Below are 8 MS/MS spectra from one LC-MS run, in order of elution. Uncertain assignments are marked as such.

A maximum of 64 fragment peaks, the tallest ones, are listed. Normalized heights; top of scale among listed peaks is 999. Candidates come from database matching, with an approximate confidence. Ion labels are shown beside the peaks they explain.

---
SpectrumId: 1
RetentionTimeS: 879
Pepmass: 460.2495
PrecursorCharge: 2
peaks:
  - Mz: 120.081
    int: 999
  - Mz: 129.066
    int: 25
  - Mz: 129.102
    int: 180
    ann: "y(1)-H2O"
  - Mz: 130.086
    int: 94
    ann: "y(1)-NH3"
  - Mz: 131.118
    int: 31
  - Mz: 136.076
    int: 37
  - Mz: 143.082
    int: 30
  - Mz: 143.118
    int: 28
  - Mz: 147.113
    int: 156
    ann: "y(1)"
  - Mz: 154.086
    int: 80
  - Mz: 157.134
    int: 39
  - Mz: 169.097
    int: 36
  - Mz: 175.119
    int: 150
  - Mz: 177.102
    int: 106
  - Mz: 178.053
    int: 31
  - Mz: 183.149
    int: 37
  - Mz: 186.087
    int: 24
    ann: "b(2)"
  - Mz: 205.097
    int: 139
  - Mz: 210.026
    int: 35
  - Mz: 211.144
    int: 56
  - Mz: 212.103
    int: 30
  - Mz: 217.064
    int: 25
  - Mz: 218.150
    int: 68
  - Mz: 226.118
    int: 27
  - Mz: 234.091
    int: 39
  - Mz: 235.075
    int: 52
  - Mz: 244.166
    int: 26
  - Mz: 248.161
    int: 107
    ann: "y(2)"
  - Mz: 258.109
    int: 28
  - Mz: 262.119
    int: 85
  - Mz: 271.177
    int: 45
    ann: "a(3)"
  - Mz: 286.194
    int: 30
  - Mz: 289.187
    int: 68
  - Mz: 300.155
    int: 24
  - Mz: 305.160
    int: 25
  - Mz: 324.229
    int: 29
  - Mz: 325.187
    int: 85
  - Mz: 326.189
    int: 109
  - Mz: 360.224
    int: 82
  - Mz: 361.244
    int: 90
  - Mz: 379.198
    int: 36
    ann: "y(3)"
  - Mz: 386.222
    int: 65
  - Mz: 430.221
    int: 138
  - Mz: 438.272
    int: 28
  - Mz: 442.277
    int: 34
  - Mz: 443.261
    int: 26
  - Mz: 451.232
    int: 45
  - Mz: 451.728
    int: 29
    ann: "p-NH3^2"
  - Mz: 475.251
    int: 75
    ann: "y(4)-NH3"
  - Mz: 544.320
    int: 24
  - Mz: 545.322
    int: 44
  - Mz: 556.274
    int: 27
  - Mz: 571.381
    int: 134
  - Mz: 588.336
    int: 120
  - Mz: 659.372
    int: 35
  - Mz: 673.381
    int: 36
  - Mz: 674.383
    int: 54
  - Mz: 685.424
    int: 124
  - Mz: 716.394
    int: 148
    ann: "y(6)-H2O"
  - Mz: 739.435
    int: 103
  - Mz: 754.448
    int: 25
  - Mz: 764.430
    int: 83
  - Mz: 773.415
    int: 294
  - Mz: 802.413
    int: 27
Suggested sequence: ANLEIMTK
P(correct): 0.45

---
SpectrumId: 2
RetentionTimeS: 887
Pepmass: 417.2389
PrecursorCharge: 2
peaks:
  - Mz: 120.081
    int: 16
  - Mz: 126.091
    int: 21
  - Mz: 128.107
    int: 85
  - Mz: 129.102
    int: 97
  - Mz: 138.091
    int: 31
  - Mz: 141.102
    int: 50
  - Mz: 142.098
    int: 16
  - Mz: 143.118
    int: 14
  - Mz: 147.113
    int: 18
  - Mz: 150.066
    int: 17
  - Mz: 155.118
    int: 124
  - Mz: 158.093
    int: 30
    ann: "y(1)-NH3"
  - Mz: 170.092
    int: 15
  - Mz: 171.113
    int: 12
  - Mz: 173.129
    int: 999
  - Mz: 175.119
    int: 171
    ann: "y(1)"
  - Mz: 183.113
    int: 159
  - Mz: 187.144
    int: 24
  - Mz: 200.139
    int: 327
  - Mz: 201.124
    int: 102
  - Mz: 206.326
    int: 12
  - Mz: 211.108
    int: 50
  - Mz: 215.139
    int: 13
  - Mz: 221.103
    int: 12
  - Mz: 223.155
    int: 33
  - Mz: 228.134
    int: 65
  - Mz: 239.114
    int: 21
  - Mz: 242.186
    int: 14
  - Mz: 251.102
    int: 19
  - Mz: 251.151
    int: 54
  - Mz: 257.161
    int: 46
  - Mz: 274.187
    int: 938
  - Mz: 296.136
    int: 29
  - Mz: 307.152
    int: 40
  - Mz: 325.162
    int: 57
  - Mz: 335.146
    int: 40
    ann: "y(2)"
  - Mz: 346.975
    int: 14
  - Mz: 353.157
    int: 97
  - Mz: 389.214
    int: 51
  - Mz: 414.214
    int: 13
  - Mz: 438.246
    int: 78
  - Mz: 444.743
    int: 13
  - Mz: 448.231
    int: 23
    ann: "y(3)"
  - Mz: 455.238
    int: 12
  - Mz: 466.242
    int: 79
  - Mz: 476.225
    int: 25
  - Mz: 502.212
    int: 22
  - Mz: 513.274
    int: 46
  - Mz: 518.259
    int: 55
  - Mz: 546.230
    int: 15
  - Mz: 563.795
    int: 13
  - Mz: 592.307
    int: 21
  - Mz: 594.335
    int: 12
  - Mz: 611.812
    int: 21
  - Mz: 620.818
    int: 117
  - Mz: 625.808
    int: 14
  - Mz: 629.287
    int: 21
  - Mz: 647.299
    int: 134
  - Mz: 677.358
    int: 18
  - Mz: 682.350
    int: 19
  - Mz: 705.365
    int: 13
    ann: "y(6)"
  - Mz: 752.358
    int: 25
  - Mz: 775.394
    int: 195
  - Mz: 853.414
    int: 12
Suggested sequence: KSGLLC[Carbamidomethyl]R
P(correct): 0.60
Looks chimeric with: SLNLGGTHLKEEDVR (4+), giving b(2) 201.124, y(2) 274.187, y(3) 389.214, y(4) 518.259, y(5) 647.299, y(6) 775.394

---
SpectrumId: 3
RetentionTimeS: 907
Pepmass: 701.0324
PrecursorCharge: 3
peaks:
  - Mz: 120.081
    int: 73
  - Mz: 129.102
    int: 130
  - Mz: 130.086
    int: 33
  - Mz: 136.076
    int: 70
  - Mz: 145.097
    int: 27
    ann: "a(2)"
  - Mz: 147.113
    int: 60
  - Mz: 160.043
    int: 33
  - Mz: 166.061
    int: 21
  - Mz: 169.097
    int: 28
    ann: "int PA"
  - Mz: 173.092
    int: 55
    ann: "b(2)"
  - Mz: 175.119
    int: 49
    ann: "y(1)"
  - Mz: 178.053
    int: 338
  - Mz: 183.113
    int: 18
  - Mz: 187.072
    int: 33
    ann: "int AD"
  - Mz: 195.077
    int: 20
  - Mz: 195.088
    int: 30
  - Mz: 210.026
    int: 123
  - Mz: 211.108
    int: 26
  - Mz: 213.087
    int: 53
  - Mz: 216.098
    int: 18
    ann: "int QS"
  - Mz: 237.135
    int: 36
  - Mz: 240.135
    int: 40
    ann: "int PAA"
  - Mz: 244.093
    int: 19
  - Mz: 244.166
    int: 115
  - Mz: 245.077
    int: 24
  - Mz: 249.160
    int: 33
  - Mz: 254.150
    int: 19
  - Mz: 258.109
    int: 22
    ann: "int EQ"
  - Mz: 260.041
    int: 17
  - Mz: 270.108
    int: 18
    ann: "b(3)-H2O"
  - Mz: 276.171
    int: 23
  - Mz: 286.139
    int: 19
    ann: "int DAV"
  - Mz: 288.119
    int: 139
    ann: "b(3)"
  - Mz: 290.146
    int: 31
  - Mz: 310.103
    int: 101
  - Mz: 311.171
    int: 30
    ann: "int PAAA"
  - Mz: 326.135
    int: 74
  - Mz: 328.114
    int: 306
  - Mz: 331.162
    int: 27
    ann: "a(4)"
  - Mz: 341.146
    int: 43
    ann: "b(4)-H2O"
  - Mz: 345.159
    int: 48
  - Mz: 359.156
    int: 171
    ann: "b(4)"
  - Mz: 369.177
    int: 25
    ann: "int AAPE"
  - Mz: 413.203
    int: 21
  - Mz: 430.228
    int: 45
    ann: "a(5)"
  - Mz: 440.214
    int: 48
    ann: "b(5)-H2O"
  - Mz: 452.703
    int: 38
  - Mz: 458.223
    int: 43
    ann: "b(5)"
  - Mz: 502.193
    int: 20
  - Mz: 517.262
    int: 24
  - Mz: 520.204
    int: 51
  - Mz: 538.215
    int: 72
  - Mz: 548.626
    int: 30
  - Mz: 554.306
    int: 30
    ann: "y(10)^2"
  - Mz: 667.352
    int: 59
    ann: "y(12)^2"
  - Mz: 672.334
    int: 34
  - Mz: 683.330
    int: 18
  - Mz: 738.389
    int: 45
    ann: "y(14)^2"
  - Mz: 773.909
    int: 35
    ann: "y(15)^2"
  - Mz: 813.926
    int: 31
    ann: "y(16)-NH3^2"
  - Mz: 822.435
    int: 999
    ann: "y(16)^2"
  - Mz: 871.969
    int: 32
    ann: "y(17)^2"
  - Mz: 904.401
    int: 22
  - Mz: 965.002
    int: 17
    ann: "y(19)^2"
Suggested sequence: TADAVPAAAPEQAPRPAPQSR
P(correct): 0.90
Theoretical neutral mass: 2100.0712 Da
Source protein: Cyclin-I2 (CCNI2, Q6ZMN8)
Position in protein: 88-108
Protein's organism: Homo sapiens
Residues whose order the peaks leave open: T1-A2, P10-E11, Q12-S20

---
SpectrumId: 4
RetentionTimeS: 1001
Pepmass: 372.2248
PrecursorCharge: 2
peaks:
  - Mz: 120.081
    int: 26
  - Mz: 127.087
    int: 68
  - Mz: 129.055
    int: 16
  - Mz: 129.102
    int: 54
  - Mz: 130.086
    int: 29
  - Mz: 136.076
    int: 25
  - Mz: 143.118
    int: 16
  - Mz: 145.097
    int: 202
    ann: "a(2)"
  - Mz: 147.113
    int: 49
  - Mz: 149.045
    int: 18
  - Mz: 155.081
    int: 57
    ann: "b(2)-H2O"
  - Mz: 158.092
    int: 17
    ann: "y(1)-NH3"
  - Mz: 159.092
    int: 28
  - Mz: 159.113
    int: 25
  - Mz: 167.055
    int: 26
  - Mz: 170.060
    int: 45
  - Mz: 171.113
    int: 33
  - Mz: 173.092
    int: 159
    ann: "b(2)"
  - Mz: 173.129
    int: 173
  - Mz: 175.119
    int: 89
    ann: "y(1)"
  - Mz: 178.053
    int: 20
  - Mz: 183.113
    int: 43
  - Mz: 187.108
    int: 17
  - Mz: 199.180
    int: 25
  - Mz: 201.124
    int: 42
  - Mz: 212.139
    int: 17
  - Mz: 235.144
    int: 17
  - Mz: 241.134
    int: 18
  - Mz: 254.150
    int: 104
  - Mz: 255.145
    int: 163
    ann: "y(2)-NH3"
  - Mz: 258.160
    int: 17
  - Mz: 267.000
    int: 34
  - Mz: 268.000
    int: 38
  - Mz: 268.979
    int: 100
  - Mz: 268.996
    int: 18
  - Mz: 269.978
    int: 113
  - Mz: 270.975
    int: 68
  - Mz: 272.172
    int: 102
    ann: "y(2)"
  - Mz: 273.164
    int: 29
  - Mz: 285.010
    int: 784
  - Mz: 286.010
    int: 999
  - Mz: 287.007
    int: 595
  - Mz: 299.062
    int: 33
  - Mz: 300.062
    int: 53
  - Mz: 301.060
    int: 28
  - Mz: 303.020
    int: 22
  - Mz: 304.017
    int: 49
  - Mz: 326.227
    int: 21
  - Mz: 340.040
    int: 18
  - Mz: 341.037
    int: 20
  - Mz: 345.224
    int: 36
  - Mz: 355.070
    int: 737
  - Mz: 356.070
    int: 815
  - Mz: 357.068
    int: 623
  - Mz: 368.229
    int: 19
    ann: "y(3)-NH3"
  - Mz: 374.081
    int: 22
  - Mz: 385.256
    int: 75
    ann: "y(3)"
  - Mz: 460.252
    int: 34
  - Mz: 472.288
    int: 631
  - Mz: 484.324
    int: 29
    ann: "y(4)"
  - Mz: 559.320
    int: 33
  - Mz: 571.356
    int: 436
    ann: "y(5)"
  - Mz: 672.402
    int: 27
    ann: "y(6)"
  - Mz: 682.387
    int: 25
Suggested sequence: ATSVLPR
P(correct): 0.99
Theoretical neutral mass: 742.4337 Da
Source protein: Spermatogenesis-associated protein 7 (SPATA7, Q9P0W8)
Position in protein: 9-15
Protein's organism: Homo sapiens
Residues whose order the peaks leave open: none

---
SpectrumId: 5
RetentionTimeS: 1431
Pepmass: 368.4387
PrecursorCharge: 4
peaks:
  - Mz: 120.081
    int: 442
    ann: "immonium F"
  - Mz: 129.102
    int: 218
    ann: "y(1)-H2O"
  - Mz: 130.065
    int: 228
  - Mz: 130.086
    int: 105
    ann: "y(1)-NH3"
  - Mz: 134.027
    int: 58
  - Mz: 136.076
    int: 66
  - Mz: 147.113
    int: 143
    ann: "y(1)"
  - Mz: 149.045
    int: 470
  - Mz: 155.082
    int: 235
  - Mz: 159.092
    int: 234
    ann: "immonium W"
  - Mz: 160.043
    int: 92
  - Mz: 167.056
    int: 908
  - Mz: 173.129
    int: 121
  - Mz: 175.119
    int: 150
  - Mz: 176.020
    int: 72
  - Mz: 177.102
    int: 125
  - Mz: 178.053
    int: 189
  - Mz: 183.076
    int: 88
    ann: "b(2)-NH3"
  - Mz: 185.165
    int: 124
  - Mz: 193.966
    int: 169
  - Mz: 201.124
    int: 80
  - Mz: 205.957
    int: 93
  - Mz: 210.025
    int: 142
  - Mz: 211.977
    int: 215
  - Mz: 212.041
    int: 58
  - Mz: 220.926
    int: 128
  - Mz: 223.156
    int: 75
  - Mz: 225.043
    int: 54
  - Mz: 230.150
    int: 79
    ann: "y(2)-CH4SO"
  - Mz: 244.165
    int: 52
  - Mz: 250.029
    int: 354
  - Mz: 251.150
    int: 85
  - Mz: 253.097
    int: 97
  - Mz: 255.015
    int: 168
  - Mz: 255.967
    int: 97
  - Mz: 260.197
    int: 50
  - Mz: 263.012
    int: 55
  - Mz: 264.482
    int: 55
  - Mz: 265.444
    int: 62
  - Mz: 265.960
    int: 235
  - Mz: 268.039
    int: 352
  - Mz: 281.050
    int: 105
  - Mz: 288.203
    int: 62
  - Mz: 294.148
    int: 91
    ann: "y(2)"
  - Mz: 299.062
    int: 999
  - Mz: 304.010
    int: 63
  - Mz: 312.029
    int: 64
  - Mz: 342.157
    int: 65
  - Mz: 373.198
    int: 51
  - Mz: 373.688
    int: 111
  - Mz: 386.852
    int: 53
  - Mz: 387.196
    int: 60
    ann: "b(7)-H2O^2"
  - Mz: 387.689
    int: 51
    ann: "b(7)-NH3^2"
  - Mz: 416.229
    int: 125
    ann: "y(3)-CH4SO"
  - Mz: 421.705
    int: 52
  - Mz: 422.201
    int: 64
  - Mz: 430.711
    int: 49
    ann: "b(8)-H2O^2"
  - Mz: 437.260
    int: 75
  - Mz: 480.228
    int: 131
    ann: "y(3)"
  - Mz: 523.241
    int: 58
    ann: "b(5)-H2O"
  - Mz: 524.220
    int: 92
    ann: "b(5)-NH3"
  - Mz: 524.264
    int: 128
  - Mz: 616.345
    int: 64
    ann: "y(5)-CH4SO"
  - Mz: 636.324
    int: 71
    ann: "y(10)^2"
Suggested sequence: QAGFHIHSLWM[Oxidation]K
P(correct): 0.90
Theoretical neutral mass: 1469.7238 Da
Source protein: NACHT, LRR and PYD domains-containing protein 5 (NLRP5, P59047)
Position in protein: 623-634
Protein's organism: Homo sapiens
Residues whose order the peaks leave open: Q1-A2, G3-L9

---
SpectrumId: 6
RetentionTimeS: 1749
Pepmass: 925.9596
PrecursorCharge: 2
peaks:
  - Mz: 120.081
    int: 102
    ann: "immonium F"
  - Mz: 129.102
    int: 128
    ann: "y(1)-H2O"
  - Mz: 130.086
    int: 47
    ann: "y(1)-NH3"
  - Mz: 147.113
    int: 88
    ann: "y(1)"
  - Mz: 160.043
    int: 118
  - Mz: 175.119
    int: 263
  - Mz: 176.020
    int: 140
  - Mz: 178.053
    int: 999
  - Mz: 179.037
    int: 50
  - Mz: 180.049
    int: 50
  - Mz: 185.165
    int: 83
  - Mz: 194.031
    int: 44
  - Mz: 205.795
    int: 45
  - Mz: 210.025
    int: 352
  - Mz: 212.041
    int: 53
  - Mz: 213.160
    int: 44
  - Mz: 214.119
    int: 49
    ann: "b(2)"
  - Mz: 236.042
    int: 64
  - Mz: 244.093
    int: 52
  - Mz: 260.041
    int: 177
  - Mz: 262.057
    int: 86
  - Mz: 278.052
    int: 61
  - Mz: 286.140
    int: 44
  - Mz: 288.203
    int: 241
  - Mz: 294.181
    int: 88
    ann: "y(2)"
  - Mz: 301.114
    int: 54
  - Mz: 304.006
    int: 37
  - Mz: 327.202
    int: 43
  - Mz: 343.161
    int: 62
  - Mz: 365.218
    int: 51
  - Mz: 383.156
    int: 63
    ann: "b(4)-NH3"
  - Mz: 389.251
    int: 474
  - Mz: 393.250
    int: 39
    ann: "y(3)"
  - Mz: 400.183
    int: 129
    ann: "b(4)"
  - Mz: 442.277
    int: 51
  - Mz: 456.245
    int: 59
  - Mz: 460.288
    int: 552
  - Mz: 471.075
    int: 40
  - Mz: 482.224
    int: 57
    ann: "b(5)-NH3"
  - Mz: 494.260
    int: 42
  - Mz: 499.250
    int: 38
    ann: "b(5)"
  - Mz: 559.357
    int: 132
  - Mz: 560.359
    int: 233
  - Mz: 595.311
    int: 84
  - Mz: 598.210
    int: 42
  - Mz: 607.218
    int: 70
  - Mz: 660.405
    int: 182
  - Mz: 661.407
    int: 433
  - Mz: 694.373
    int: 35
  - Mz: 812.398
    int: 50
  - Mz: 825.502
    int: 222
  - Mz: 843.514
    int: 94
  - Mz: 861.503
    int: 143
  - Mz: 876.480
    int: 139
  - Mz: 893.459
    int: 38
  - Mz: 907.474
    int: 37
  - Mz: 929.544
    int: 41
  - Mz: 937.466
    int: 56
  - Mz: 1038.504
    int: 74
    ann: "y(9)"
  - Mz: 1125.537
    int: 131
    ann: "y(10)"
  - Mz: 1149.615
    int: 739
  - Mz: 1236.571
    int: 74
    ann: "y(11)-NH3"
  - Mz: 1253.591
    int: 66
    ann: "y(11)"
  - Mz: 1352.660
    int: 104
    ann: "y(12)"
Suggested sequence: VNGEVVQSGNTNQMVFK
P(correct): 0.90
Theoretical neutral mass: 1849.8992 Da
Source protein: Oxaloacetate tautomerase FAHD2A, mitochondrial (FAHD2A, Q96GK7)
Position in protein: 239-255
Protein's organism: Homo sapiens
Residues whose order the peaks leave open: V1-N2, G3-E4, G9-M14

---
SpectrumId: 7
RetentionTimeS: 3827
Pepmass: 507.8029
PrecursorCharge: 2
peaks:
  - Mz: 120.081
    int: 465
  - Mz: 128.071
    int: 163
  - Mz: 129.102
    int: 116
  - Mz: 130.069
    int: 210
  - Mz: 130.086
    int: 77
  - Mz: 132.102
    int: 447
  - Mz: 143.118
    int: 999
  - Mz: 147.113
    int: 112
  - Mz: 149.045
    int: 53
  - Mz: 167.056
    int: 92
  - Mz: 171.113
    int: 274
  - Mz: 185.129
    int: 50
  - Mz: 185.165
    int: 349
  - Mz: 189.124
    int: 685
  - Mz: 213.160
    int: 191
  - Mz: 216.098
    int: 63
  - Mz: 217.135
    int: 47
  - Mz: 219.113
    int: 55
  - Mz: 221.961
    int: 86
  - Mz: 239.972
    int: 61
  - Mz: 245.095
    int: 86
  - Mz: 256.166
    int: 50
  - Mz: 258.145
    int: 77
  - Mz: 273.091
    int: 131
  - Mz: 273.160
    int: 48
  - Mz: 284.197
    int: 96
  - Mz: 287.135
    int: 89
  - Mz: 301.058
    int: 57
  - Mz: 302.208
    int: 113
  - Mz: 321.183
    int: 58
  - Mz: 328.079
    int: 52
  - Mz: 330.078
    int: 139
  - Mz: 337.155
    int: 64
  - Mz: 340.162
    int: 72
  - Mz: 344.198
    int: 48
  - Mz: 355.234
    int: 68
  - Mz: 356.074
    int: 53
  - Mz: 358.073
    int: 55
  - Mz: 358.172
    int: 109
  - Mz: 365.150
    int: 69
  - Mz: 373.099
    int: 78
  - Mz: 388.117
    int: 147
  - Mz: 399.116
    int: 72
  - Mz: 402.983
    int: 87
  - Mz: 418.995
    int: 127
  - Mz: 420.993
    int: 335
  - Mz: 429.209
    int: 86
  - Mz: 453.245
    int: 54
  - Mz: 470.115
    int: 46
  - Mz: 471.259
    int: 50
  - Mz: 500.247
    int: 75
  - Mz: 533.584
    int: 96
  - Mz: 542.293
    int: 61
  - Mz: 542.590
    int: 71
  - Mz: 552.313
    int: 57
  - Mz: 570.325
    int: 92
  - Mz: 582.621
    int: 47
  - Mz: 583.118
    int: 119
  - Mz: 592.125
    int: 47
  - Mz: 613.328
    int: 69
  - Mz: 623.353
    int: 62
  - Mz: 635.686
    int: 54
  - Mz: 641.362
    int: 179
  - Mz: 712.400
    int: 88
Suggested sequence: unidentified

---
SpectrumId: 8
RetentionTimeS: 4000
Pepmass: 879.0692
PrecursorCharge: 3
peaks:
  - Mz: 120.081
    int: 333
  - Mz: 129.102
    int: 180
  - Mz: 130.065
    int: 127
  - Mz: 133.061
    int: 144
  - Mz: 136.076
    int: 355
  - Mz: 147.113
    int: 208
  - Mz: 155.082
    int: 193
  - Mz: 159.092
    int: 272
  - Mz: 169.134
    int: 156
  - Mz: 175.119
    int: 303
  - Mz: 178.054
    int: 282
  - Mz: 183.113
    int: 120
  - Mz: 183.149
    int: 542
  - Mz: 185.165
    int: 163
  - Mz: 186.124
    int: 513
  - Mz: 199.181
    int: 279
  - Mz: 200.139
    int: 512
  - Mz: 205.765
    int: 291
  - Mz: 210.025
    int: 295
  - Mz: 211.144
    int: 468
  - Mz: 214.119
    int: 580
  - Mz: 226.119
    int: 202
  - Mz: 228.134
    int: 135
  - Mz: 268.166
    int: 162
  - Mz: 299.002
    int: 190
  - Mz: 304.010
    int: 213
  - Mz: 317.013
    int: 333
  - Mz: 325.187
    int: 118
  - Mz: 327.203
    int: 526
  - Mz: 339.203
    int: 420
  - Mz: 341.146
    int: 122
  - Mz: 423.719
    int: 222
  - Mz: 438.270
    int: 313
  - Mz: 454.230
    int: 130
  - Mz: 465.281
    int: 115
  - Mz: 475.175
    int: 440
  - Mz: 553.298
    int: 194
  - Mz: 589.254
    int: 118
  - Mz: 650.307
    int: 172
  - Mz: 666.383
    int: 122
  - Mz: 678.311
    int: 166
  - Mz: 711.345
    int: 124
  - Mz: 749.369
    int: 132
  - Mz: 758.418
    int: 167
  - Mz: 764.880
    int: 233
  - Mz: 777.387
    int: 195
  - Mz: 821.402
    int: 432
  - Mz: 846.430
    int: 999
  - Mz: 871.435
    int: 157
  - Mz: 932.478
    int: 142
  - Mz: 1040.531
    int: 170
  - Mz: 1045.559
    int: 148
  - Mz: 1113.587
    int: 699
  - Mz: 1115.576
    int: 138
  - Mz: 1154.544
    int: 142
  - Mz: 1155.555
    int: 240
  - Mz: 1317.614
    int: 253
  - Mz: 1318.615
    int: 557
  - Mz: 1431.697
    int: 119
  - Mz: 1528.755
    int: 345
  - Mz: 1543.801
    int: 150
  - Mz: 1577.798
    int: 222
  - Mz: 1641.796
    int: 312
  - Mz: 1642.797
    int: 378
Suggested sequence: unidentified

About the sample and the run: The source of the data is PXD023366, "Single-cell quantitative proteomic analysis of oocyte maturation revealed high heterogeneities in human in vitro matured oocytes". The sample analysed here came from Homo sapiens. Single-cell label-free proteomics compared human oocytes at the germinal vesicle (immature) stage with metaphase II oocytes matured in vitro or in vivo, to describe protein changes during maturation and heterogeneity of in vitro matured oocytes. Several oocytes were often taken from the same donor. The enzyme used for digestion was trypsin. Which instrument and fragmentation? Q Exactive HF and HCD.